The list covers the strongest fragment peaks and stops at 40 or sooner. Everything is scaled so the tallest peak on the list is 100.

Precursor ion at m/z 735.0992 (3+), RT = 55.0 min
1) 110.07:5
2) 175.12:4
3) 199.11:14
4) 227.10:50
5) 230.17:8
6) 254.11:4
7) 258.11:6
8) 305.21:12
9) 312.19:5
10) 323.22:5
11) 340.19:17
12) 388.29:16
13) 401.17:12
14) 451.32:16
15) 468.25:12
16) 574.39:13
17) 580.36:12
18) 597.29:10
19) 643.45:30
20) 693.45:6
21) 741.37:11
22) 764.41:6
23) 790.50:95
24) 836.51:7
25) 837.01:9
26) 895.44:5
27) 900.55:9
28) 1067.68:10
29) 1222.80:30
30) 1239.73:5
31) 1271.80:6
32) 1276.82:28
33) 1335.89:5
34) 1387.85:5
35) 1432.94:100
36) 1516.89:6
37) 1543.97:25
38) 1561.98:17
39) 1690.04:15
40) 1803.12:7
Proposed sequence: SSPEIQEPIK(+304.21)PLEK(+304.21) [near certain, 99%]
Modified residues: a TMTpro tag on K10 and a TMTpro tag on K14; Mass error: +0.0 ppm; Explained intensity: 78%; Bond coverage: 10 of 13; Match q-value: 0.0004; Protein's organism: Rattus norvegicus; Precursor neutral mass: 2202.276 Da
Matched peaks:
1432.94,y7+
790.50,y4+
227.10,internal PE
643.45,internal PIK(+304.21)
1222.80,y5+
1543.97,y8-H2O+
1561.98,y8+
340.19,internal PEI
451.32,y1+
1690.04,y9+
199.11,internal PE-CO
305.21,whole tag
401.17,b4+
580.36,y2+
468.25,internal PEIQ
597.29,internal PEIQE
837.01,y9-NH3++
836.51,y9-H2O++
1803.12,y10+
693.45,y3+
258.11,internal QE
1335.89,y6+
254.11,b3-H2O+

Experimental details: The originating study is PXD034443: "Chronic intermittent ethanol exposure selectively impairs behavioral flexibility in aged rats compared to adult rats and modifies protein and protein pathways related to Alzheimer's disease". Sample from Rattus norvegicus. Experimental condition: material: hippocampus; time: young adult (8 weeks old at start); tmt mix: ethanol gavage and water gavage rats; fraction: 19. Protein cleavage by trypsin. Mass spectrometer used: Q Exactive HF.